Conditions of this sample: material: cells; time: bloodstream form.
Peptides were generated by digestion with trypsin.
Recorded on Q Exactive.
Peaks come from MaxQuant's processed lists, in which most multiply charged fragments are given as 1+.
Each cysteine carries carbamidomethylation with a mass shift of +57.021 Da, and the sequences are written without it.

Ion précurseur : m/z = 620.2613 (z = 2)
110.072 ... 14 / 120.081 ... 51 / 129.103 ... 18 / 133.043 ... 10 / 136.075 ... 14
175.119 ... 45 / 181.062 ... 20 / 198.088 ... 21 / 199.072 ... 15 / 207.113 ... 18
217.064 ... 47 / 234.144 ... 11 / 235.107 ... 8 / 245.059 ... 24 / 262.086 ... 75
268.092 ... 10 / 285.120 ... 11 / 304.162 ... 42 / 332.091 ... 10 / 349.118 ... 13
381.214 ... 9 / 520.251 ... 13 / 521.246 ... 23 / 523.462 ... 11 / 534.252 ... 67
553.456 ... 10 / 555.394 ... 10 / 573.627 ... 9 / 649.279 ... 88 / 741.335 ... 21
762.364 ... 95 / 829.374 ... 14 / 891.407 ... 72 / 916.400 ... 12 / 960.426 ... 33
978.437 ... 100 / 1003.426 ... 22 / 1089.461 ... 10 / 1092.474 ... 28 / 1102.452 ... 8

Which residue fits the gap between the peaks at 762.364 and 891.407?
Difference 129.043, in line with glutamate (E) (residue mass 129.043).

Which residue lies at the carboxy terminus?
The residue is arginine (R).

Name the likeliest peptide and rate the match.
1. M(ox)NSELDTEER	99%

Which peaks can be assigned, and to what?
175.119 (y1 +R), 304.162 (y2 +E), 534.252 (y4 +TE), 649.279 (y5 +D), 762.364 (y6 +L), 891.407 (y7 +E), 978.437 (y8 +S), 1092.474 (y9 +N), 262.086 (b2 +M(ox)N), 349.118 (b3 +S), 960.426 (y8-H2O), 198.088 (b2-CH4SO), 245.059 (b2-NH3), 285.120 (b3-CH4SO), 332.091 (b3-NH3)

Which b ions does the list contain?
b2 and b3.

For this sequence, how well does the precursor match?
The theoretical m/z is 620.2615, which gives an error of -0.4 ppm.

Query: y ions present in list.
y1, y2, y4, y5, y6, y7, y8 and y9.

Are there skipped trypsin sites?
Missed sites: 0.